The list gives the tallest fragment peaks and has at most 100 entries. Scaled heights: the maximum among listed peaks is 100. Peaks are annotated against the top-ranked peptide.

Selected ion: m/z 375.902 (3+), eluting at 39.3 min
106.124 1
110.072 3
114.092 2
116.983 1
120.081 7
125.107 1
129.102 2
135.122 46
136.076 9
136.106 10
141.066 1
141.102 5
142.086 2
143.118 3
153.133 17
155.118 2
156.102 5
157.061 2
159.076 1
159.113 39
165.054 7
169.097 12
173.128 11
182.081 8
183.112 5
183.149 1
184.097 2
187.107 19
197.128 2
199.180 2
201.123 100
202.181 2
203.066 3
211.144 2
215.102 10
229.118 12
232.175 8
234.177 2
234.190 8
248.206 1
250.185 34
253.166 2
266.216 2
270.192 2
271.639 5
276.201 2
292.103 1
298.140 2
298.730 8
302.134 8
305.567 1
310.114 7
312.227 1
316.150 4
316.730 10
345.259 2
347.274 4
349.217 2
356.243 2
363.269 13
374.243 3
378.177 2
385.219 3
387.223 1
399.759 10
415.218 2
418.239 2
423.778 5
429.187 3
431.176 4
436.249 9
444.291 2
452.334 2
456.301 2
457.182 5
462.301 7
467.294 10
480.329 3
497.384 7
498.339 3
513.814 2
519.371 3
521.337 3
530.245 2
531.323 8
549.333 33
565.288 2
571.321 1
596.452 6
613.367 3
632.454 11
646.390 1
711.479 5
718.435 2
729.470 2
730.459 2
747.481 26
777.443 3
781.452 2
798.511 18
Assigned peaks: y1-H2O at 135.122 | y1-NH3 at 136.106 | y1 at 153.133 | a2 at 187.107 | b2 at 215.102 | y2-H2O at 232.175 | y2 at 250.185 | internal DIS-H2O at 298.140 | y5++ at 298.730 | internal SDV at 302.134 | internal DIS at 316.150 | y3-H2O at 345.259 | internal VK[Label:13C(6)]I at 347.274 | internal DVK[Label:13C(6)] at 349.217 | y6++ at 356.243 | y3 at 363.269 | a4 at 387.223 | y7++ at 399.759 | b4 at 415.218 | internal DISD at 431.176 | internal SDVK[Label:13C(6)] at 436.249 | y8++ at 456.301 | internal DVK[Label:13C(6)]I at 462.301 | y4 at 497.384 | y9++ at 513.814 | b5 at 530.245 | y5 at 596.452 | y6 at 711.479 | y7 at 798.511
Top candidate: VDISDVK[Label:13C(6)]IPK[Label:13C(6)]
Confidence: confident
Runners-up: nothing close
Monoisotopic mass: 1124.6844 Da
Intensity explained: 37%
Cleavages seen: 9 of 9
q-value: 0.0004
Neutral mass: 1124.684 Da
Stretches of unproven order: none

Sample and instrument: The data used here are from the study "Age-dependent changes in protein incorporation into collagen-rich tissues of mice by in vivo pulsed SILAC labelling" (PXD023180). The sample was taken from Mus musculus. The sample: treatment: pulsed SILAC heavy lysine diet. Proteins were subjected to digestion with trypsin. The fragmentation method was HCD.